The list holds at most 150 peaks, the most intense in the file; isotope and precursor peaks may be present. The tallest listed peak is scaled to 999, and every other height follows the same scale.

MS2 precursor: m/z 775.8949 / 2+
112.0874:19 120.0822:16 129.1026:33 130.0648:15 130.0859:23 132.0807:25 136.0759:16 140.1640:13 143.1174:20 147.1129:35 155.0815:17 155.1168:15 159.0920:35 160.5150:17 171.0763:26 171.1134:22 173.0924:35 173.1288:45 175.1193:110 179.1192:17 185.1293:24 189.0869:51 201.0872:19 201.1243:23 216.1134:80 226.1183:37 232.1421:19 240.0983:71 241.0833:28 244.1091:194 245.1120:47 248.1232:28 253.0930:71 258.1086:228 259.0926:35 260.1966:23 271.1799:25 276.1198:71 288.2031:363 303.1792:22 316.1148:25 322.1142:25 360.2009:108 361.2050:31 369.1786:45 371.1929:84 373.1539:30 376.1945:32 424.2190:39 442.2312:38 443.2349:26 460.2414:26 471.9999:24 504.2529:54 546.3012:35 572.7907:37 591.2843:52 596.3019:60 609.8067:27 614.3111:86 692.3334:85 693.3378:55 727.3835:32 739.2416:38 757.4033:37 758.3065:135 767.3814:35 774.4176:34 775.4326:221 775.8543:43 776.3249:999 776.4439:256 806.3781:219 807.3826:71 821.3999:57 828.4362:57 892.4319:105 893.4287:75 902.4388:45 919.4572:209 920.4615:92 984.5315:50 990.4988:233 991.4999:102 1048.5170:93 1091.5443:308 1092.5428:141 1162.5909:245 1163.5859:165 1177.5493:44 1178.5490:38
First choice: TSSIATALNTSGAGGSR (99%)
Chemical formula: C61H107N21O26
Calculated monoisotopic mass: 1549.7696 Da
Mass error: +3.6 ppm
Intensity explained: 43%
Bond coverage: 12 of 16
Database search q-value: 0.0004
Protein's organism: Mus musculus
Observed mass: 1549.775 Da
Order taken from the database: T1-S2, G12-A13, G14-S16
Ions assigned: 175.1193 [y(1)], 376.1945 [y(4)], 504.2529 [y(6)], 591.2843 [y(7)], 692.3334 [y(8)], 806.3781 [y(9)], 919.4572 [y(10)], 990.4988 [y(11)], 1091.5443 [y(12)], 1162.5909 [y(13)], 189.0869 [b(2)], 276.1198 [b(3)], 460.2414 [b(5)], 902.4388 [y(10)-NH3], 572.7907 [y(13)-H2O^2], 171.0763 [b(2)-H2O], 258.1086 [b(3)-H2O], 371.1929 [b(4)-H2O], 442.2312 [b(5)-H2O], 614.3111 [b(7)-H2O], 248.1232 [a(3)], 767.3814 [prec-NH3^2], 155.0815 [internal AT-H2O], 173.0924 [internal AT], 173.1288 [internal SI-CO], 185.1293 [internal IA], 201.1243 [internal SI], 112.0874 [immonium R-NH3], 693.3378 [y(8) 13C], 807.3826 [y(9) 13C], 920.4615 [y(10) 13C], 991.4999 [y(11) 13C], 1092.5428 [y(12) 13C], 1163.5859 [y(13) 13C]

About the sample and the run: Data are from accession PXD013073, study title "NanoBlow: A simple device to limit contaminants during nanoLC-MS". Species: Mus musculus. Sample details: material: brain tryptic digest; dose: 100 ng peptide injected. Enzyme used for proteolysis: trypsin. Instrument and fragmentation method: Q Exactive, HCD.